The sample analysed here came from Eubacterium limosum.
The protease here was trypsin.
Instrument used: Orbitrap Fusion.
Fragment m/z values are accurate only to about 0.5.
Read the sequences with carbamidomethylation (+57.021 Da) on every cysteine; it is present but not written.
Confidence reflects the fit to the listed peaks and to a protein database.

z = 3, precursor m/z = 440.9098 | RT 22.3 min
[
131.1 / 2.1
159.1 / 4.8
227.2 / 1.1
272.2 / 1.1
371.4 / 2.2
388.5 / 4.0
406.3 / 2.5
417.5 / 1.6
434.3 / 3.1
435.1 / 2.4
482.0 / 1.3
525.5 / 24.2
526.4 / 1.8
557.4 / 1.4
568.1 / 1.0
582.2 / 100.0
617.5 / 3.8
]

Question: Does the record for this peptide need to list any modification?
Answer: No reportable modification.

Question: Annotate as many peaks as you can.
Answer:
| m/z | ion |
|---|---|
| 525.5 | y9²⁺ |
| 582.2 | y10²⁺ |
| 388.5 | y10³⁺ |
| 617.5 | y11²⁺ |
| 159.1 | b2 |
| 272.2 | b3 |
| 131.1 | a2 |

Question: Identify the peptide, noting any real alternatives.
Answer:
1. SAISEYIANKPK	confident

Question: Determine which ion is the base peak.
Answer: m/z 582.2 is due to y10²⁺, that is, the last 10 residues (ISEYIANKPK), charge 2+.

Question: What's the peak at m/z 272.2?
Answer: m/z 272.2: b3, the first 3 residues (SAI), charge 1+.